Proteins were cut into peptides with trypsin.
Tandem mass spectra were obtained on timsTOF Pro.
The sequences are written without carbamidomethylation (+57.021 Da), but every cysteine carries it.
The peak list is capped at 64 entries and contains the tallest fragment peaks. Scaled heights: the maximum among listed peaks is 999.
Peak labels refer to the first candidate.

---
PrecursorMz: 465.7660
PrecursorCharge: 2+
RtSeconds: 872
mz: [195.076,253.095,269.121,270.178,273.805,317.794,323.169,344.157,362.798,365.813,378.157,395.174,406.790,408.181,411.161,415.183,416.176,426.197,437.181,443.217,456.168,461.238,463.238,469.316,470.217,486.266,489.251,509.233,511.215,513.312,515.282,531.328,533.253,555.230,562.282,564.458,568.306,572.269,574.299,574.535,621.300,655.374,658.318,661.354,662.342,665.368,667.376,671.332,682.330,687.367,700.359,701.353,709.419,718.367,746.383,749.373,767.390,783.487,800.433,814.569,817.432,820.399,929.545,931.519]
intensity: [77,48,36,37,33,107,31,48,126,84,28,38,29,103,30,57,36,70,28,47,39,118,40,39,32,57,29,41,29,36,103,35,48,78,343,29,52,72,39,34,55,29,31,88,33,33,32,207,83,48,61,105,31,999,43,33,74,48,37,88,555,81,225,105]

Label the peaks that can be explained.
y4: 461.238
y5: 562.282
y6: 661.354
y7: 718.367
y8: 817.432
b3: 270.178
b7: 655.374
y4-H2O: 443.217
y7-H2O: 700.359
y7-NH3: 701.353
b8-NH3: 767.390
int(TQGE): 416.176

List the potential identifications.
LVGVTQGEK
How sure: 0.99

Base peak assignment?
The ion y7 accounts for m/z 718.367: the last 7 residues (GVTQGEK), charge 1+.